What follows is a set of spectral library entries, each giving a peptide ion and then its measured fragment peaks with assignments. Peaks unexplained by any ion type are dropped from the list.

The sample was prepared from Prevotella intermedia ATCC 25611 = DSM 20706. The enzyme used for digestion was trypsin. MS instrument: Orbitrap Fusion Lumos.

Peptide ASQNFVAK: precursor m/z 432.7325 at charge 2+
84.0441[14] (imm Q-NH3);
84.0805[18] (imm K-NH3);
101.0706[62] (imm Q);
120.0805[26] (imm F);
129.1020[58] (y1-H2O+);
130.0861[24] (y1-NH3+);
131.0813[100] (a2+);
141.0656[14] (b2-H2O+);
147.1126[61] (y1+);
159.0762[62] (b2+);
198.0872[11] (SQ-H2O internal);
200.1392[12] (y2-H2O+);
201.1231[13] (y2-NH3+);
216.0978[33] (SQ internal);
218.1498[98] (y2+);
234.1236[11] (NF-CO internal);
243.1086[18] (QN internal);
262.1186[30] (NF internal);
269.1249[7] (b3-H2O+);
317.2182[41] (y3+);
330.1409[11] (SQN internal);
361.1869[28] (NFV internal);
388.7007[14] (y7-NH3++);
390.1772[28] (QNF internal);
464.2868[40] (y4+);
477.2090[11] (SQNF internal);
489.2456[9] (QNFV internal);
561.3008[10] (y5-NH3+);
578.3294[88] (y5+);
689.3622[65] (y6-NH3+);
706.3876[46] (y6+);
775.4103[9] (y7-H2O+);
776.3990[9] (y7-NH3+);
793.4195[38] (y7+)
Reliability: very strong, 99%

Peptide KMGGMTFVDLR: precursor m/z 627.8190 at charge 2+
120.0804[23] (imm F);
175.1187[27] (y1+);
221.1280[14] (TF-CO internal);
231.1113[5] (TF-H2O internal);
249.1231[7] (TF internal);
260.1412[7] (b2+);
288.2030[100] (y2+);
386.2021[9] (y3-NH3+);
618.8141[7] (parent-H2O++);
649.3650[7] (y5+);
750.4164[7] (y6+);
938.4732[8] (y8+);
967.4363[31] (b9+);
995.4980[88] (y9+);
1126.5377[64] (y10+)
Reliability: very strong, 99%

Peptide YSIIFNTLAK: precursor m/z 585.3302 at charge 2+
86.0960[78] (imm L/I);
120.0804[19] (imm F);
129.1020[24] (y1-H2O+);
130.0858[8] (y1-NH3+);
136.0753[100] (imm Y);
147.1123[15] (y1+);
199.1801[28] (II-CO internal);
201.1229[10] (y2-NH3+);
218.1499[15] (y2+);
223.1077[33] (a2+);
227.1752[24] (II internal);
233.0917[9] (b2-H2O+);
251.1021[24] (b2+);
261.1590[8] (IF internal);
262.1176[8] (FN internal);
346.1757[18] (b3-H2O+);
432.2811[12] (y4+);
476.2502[11] (IFNT internal);
546.3251[18] (y5+);
693.3929[76] (y6+);
806.4756[71] (y7+);
919.5592[23] (y8+);
1006.5908[26] (y9+)
Reliability: very strong, 99%